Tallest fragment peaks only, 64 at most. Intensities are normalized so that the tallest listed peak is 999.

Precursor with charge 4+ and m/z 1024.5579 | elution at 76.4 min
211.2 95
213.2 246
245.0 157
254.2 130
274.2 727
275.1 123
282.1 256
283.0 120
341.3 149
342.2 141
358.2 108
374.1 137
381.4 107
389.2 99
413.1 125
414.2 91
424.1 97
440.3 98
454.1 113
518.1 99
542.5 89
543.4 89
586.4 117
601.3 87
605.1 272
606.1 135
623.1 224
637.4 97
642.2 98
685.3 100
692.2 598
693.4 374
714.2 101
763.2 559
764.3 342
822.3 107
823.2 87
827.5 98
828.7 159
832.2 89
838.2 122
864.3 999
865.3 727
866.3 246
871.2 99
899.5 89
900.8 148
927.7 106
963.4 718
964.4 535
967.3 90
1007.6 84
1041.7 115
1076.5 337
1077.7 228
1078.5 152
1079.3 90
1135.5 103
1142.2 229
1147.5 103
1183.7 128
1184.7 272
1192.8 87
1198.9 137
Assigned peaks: {"274.2": "y2", "389.2": "y3", "518.1": "y4", "605.1": "y5", "692.2": "y6", "763.2": "y7", "864.3": "y8", "963.4": "y9", "1076.5": "y10", "1147.5": "y11", "213.2": "b2", "586.4": "b5", "685.3": "b6", "927.7": "b16(2+)", "1183.7": "b20(2+)", "1135.5": "b30(3+)", "282.1": "a3", "606.1": "y5+i", "764.3": "y7+i", "964.4": "y9+i", "1077.7": "y10+i"}
Candidates: {"LVPLYVQLLKELEEEGVKWVQIDEPALVTASSEDVR": "confident"}
Elemental formula: C186H300N44O59; Explained intensity: 52%; Bonds covered: 15 of 35; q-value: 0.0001; Protein: 5-methyltetrahydropteroyltriglutamate--homocysteine methyltransferase (metE, P80877); Position in protein: 182-217; Taxon: Bacillus subtilis; Precursor neutral mass: 4094.202 Da; Residues the ladder does not order: L1-V2, P3-Y5, Q7-G16, V17-V20, Q21-P25, V35-R36

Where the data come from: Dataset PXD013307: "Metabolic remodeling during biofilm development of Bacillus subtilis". Sample species: Bacillus subtilis subsp. subtilis NCIB 3610 = ATCC 6051 = DSM 10. The sample: strain: NCIB 3610; material: pellicle biofilm cells; time: 32 h. Protease: trypsin. The peptide ions were fragmented by HCD. MS2 resolution: low (0.5 m/z tolerance).